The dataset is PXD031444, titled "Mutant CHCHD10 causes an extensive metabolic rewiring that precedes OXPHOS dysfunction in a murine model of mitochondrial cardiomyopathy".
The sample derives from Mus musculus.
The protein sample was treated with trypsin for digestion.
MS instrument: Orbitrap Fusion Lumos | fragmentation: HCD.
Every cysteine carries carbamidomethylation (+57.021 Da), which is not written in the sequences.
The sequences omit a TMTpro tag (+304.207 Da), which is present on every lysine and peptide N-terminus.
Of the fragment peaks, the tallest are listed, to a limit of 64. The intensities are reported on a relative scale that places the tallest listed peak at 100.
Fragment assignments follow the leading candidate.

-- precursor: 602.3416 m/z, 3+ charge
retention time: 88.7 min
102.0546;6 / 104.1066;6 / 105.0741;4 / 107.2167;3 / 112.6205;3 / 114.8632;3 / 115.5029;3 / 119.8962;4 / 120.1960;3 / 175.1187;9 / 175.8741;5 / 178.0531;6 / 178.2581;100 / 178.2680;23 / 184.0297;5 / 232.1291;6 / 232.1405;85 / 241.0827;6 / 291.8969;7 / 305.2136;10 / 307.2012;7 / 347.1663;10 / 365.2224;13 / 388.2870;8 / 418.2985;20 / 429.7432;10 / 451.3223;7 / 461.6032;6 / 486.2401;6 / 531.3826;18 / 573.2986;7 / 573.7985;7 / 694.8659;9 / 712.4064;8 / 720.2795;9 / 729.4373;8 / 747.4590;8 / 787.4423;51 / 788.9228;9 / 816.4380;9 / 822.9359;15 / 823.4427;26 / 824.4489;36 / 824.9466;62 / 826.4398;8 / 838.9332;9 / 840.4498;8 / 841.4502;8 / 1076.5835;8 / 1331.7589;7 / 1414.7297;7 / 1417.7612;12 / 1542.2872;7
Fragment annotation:
y1 +R	175.1187
y2 +G	232.1405
y3 +D	347.1663
y6 +LIR	729.4373
y6++	365.2224
y7++ +E	429.7432
y10++ +SAE	573.2986
b1 +L	418.2985
b2 +I	531.3826
b4 +ES	747.4590
b7 +AEE	1076.5835
b11++	787.4423
y4-NH3	486.2401
y6-NH3	712.4064
y7-NH3	841.4502
Imm-E	102.0546
intact tag	305.2136
y10++ iso1	573.7985
Candidate peptides:
1. LIESAEELIRDGR: confident
Modified residues: only the fixed ones
Monoisotopic mass: 1804.0015 Da
Precursor mass error: +0.8 ppm
Matched intensity: 39%
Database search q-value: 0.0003
Order not shown by the fragments: A5-E6, L8-R10